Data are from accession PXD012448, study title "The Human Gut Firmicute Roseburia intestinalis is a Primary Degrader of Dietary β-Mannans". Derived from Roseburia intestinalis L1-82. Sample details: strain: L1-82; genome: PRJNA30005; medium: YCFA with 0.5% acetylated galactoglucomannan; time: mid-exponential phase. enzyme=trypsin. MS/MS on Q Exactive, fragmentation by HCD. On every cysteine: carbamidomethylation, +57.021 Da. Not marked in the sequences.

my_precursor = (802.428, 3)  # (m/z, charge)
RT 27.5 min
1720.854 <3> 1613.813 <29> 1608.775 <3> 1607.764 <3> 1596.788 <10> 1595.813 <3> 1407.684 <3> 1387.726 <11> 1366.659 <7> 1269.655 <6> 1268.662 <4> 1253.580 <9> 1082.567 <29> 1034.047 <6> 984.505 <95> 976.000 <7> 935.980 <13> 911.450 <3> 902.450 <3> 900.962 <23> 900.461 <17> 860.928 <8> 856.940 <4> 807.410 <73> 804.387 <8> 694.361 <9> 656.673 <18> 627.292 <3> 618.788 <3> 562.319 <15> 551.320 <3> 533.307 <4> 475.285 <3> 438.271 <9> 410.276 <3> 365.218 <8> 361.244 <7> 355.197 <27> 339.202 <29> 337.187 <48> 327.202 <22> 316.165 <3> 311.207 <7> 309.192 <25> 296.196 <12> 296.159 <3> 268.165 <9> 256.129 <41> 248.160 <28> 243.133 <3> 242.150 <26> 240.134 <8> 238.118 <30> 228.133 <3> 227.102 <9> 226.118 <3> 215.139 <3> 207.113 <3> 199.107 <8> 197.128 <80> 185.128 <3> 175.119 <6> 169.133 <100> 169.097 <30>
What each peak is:
248.160	y2 +TK
361.244	y3 +I
475.285	y4 +N
562.319	y5 +S
1387.726	y12
694.361	y12 2+
1613.813	y14 +PE
807.410	y14 2+
856.940	y15 2+ +V
900.461	y16 2+ +S
935.980	y17 2+ +A
984.505	y18 2+ +P
1034.047	y19 2+ +V
1082.567	y20 2+ +P
242.150	b3 +AAV
339.202	b4 +P
438.271	b5 +V
1595.813	y14-H2O
1596.788	y14-NH3
976.000	y18-NH3 2+
311.207	a4
410.276	a5
169.097	int(PA)
169.133	int(VP-CO)
197.128	int(VP)
199.107	int(PE-CO)
215.139	int(IT)
227.102	int(PE)
228.133	int(NI)
238.118	int(PAS-H2O)
256.129	int(PAS)
268.165	int(AVP)
296.196	int(VPV)
355.197	int(VPAS)
365.218	int(PVPA)
551.320	int(PVPASV)
900.962	y16 2+ isotope
Call: AAVPVPASVPEPERNETVSNITK
Match confidence: confident
Bond coverage: 12 of 22
Taxon: Roseburia intestinalis
Residues whose order the peaks leave open: A1-V3, P10-E11, P12-V18, T22-K23